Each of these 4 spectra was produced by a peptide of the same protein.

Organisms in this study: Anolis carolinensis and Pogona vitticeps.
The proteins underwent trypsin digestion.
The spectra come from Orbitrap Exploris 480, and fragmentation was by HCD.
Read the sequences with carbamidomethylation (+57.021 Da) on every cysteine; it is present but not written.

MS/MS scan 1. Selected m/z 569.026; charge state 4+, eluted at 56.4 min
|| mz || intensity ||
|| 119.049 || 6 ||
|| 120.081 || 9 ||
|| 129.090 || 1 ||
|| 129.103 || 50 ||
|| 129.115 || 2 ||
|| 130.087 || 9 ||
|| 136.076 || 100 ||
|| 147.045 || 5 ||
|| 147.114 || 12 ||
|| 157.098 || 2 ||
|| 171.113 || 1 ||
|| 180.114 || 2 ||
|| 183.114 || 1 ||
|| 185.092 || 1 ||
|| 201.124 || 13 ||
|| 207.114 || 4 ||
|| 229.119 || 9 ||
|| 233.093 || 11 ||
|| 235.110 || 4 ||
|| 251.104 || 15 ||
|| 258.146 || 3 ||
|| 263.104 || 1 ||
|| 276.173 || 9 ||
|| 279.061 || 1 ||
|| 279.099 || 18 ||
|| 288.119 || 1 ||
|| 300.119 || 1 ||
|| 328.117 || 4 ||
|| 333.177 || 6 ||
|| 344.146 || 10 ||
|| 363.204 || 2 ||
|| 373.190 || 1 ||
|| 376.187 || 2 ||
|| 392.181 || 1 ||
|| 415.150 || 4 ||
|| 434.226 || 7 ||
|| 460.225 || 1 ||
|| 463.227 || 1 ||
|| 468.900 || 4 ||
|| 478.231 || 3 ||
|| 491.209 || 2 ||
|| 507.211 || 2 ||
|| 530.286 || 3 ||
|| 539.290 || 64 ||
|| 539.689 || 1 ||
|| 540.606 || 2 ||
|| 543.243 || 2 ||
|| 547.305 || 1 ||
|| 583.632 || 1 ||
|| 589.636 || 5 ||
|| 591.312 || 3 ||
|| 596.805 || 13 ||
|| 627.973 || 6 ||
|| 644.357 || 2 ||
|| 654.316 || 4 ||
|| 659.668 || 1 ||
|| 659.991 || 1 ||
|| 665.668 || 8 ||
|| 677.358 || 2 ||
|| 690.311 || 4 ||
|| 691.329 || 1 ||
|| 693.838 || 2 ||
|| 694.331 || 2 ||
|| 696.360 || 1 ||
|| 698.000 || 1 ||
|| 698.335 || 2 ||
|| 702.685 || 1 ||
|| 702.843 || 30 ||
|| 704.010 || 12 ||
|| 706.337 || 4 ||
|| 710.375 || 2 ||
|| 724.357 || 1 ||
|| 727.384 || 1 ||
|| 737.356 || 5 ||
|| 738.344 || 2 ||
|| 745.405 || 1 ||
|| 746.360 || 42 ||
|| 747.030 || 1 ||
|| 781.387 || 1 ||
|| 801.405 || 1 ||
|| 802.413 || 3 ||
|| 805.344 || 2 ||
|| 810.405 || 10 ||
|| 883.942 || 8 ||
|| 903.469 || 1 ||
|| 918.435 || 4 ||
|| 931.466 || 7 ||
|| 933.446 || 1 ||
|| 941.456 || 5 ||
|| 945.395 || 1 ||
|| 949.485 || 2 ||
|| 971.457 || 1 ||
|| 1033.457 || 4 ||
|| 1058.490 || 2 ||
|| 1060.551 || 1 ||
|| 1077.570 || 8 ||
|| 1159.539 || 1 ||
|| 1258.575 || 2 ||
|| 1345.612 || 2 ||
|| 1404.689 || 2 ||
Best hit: YDLDFKSPDDPNRYITGEK (0.99)
Identified fragments:
136.076 → Y immonium
539.290 → y9++
129.103 → y1-H2O
746.360 → y13++
702.843 → y12++
279.099 → b2
251.104 → a2
201.124 → int. DL-CO
596.805 → y10++
147.114 → y1
704.010 → y18+++
344.146 → int. DLD
810.405 → y14++
120.081 → F immonium
229.119 → int. DL
276.173 → int. FK
130.087 → y1-NH3
1077.570 → y9
665.668 → y17+++
883.942 → y15++
434.226 → y4
627.973 → y16+++
333.177 → y3
737.356 → y13-H2O++
941.456 → y16++
589.636 → y15+++
654.316 → y11++
235.110 → int. DF-CO
468.900 → y12+++
415.150 → int. SPDD
328.117 → int. PDD
530.286 → y5-NH3
258.146 → y2-H2O
478.231 → int. DFKS
507.211 → b4
363.204 → int. FKS
1404.689 → y12
540.606 → y14+++
376.187 → int. LDF
693.838 → y12-H2O++
644.357 → int. PNRYI
710.375 → y6
157.098 → int. SP-CO
129.115 → R immonium
694.331 → y12-NH3++
185.092 → int. SP
745.405 → int. PNRYIT
263.104 → int. DF
288.119 → int. TGE
801.405 → y14-H2O++
300.119 → int. SPD
392.181 → b3
1060.551 → y9-NH3
547.305 → y5

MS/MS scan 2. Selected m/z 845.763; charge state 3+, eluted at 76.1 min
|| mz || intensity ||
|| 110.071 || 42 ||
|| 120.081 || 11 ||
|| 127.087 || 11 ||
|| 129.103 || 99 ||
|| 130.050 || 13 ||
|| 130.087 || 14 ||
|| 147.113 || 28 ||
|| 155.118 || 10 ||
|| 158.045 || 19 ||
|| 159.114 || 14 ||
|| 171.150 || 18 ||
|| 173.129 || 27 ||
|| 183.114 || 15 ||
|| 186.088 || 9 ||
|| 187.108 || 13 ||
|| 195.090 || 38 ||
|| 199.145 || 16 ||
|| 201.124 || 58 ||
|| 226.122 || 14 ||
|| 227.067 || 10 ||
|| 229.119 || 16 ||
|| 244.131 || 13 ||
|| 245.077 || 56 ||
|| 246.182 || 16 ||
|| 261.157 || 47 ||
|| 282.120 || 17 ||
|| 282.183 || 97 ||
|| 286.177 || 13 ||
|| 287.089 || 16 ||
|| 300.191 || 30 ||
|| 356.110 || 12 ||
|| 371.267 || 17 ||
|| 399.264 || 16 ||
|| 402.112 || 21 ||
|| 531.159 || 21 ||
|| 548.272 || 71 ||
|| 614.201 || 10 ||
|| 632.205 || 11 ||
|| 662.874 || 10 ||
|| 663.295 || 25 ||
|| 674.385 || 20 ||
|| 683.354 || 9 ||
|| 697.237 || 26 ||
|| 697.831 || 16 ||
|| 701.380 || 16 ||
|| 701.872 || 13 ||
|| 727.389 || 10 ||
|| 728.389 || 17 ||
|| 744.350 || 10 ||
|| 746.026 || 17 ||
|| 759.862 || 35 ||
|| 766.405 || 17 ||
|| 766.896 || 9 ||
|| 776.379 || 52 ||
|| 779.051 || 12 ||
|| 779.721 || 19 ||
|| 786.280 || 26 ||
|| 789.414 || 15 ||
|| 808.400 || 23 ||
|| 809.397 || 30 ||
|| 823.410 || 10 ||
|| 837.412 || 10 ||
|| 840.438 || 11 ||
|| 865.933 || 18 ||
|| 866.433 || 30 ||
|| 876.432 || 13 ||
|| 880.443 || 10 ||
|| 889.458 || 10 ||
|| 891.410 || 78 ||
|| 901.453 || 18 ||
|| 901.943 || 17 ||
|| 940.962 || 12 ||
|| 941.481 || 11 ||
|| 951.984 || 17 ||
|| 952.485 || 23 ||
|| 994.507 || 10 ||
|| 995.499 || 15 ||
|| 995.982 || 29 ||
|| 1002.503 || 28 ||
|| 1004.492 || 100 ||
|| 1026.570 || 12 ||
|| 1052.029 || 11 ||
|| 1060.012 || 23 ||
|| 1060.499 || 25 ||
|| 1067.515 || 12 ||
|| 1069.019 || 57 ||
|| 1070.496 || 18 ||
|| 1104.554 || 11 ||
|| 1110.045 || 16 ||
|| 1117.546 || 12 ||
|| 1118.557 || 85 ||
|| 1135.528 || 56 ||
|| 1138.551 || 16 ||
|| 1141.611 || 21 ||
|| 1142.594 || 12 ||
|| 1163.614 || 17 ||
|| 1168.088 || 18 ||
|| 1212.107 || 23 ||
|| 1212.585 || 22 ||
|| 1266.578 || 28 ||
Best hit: LSVVEQEKIDKMMIDLDGTENK (0.99)
Identified fragments:
1004.492 → y9
129.103 → y1-H2O
282.183 → b3-H2O
1118.557 → y19++
891.410 → y8
548.272 → y5
201.124 → b2
1069.019 → y18++
1135.528 → y10
776.379 → y7
261.157 → y2
300.191 → b3
995.982 → y17-NH3++
1266.578 → y11
147.113 → y1
173.129 → a2
663.295 → y6
1060.499 → y18-NH3++
1060.012 → y18-H2O++
1141.611 → b10
171.150 → int. VV-CO
1168.088 → y20++
371.267 → a4
766.405 → b13++
199.145 → int. VV
697.831 → y12++
229.119 → int. VE
1110.045 → y19-NH3++
399.264 → b4
183.114 → b2-H2O
995.499 → y17-H2O++
130.087 → y1-NH3
159.114 → int. SV-CO
187.108 → int. SV
244.131 → y2-NH3
286.177 → int. SVV
1026.570 → b9
880.443 → b15++
994.507 → b17++

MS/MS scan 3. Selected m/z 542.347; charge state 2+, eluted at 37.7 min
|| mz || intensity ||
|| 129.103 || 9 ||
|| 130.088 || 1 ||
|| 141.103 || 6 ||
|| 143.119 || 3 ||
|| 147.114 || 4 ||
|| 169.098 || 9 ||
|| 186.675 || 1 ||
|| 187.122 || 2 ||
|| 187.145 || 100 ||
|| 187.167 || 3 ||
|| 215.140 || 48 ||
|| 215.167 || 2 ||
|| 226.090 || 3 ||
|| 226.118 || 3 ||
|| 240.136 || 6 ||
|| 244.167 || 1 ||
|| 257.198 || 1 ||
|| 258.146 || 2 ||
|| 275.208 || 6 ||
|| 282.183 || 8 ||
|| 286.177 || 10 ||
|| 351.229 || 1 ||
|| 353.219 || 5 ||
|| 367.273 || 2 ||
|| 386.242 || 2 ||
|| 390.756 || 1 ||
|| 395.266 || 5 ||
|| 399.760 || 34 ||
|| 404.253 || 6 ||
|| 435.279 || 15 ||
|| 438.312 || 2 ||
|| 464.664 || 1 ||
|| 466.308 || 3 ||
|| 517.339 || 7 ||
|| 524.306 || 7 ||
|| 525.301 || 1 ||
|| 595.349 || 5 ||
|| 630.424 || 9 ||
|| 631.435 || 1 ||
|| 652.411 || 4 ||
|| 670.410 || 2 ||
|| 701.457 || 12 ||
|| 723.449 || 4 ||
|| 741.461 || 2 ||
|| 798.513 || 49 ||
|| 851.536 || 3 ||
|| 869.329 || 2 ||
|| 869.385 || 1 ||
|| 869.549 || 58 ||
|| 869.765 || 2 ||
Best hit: TIAPALIEKK (0.99)
Identified fragments:
187.145 → a2
869.549 → y8
798.513 → y7
215.140 → b2
399.760 → y7++
435.279 → y8++
701.457 → y6
286.177 → b3
630.424 → y5
169.098 → int. AP
129.103 → y1-H2O
282.183 → int. IAP
517.339 → y4
404.253 → y3
141.103 → int. AP-CO
240.136 → int. APA
275.208 → y2
395.266 → int. PALI
353.219 → int. IAPA
652.411 → int. PALIEK
147.114 → y1
851.536 → y8-H2O
258.146 → int. EK
386.242 → y3-H2O
390.756 → y7-H2O++
351.229 → y6++
130.088 → y1-NH3
257.198 → y2-H2O

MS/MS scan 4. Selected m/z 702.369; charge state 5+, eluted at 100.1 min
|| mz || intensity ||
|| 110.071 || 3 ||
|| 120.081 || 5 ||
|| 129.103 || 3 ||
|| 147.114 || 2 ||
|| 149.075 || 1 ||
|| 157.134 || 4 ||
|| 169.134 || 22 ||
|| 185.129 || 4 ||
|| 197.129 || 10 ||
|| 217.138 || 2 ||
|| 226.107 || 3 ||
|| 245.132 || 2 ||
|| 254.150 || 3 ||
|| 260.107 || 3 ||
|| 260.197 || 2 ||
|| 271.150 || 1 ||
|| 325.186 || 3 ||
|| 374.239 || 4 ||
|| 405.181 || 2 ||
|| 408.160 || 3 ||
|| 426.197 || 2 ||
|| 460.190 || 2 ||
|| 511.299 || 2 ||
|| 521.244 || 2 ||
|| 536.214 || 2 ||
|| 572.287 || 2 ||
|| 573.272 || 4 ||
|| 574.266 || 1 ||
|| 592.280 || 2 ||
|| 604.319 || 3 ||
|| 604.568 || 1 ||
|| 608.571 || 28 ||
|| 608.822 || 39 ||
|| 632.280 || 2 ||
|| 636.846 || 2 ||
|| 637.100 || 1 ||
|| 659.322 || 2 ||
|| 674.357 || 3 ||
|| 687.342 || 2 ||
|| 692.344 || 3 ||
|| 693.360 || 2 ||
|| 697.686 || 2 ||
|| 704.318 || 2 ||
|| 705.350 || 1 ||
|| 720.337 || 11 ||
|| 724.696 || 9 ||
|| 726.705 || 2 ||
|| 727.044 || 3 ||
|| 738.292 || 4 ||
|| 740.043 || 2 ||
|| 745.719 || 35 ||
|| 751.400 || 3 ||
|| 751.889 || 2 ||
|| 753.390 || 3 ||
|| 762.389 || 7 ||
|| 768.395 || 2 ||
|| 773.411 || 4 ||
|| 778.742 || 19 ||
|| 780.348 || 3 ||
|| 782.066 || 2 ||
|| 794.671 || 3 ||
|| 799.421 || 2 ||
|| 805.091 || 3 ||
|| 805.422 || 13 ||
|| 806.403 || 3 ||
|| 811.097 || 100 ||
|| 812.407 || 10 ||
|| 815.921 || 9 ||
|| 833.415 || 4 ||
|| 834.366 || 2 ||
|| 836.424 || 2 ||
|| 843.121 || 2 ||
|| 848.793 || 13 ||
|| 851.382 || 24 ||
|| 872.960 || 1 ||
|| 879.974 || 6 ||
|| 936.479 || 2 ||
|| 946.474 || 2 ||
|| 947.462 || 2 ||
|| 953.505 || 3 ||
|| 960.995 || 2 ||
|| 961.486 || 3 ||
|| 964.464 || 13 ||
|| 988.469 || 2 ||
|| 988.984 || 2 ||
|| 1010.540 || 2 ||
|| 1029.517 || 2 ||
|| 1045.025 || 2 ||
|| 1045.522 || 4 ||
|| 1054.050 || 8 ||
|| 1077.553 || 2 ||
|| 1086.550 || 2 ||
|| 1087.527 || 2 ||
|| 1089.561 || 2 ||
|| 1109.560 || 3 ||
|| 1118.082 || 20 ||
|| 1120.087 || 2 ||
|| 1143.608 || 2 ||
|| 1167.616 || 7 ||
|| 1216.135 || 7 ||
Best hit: LAMQEFMILPVGASNFKEAMRIGAEVYHNLK (0.99)
Identified fragments:
811.097 → y22+++
745.719 → y20+++
851.382 → b7
169.134 → int. PV-CO
1118.082 → y20++
778.742 → y21+++
964.464 → b8
848.793 → y23+++
720.337 → b6
197.129 → int. PV
815.921 → y14++
1054.050 → y18++
1216.135 → y22++
1167.616 → y21++
879.974 → y15++
120.081 → F immonium
157.134 → a2
573.272 → b5
185.129 → b2
374.239 → y3
1045.522 → b28+++
953.505 → y16++
254.150 → int. PVG
727.044 → y19+++ isotope
110.071 → H immonium
260.107 → int. MQ
674.357 → y5
1109.560 → y20-NH3++
751.400 → y13++
129.103 → y1-H2O
692.344 → a6
325.186 → int. PVGA
408.160 → int. EFM
147.114 → y1
405.181 → int. QEF
1143.608 → y10
1089.561 → y19++
834.366 → b7-NH3
460.190 → int. AMQE
217.138 → int. MI-CO
1077.553 → b9
260.197 → y2
1045.025 → y18-H2O++
245.132 → int. MI
1010.540 → y17++
726.705 → y19+++
511.299 → y4
521.244 → int. EFMI

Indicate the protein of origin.
Beta-enolase (ENO3, A0ABM5EJR9, Pogona vitticeps).

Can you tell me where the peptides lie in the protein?
TIAPALIEKK (72-81), LSVVEQEKIDKMMIDLDGTENK (82-103), LAMQEFMILPVGASNFKEAMRIGAEVYHNLK (163-193), YDLDFKSPDDPNRYITGEK (257-275).

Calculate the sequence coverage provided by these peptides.
Coverage by residue: 82 of 434 (19%).